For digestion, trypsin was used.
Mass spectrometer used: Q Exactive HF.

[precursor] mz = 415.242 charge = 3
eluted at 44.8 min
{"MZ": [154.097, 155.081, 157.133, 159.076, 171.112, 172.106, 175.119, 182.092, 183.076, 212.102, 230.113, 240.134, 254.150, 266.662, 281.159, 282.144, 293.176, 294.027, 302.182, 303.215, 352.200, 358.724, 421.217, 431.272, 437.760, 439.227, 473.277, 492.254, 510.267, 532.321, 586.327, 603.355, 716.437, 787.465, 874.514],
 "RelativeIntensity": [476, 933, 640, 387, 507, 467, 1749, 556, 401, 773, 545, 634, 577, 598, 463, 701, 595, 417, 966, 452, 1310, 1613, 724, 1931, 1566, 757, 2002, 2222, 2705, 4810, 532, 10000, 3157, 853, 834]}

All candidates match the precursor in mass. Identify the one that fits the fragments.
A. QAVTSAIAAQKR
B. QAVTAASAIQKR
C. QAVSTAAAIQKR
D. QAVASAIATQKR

Answer: D
Matched b and y ions per candidate: 4 for A, 4 for B, 4 for C and 13 for D.

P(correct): 99%
Peak identities:
ion	m/z
int AS	159.08
int AV	171.11
a2	172.11
y1	175.12
b2-H2O	182.09
b2-NH3	183.08
int TQ-H2O	212.10
int TQ	230.11
y4²⁺	266.66
b3-H2O	281.16
b3-NH3	282.14
y5-H2O²⁺	293.18
y5²⁺	302.18
y2	303.22
b4-H2O	352.20
y6²⁺	358.72
y3	431.27
y8²⁺	437.76
b5-H2O	439.23
y9²⁺	473.28
b6-H2O	510.27
y4	532.32
y5-NH3	586.33
y5	603.36
y6	716.44
y7	787.47
y8	874.51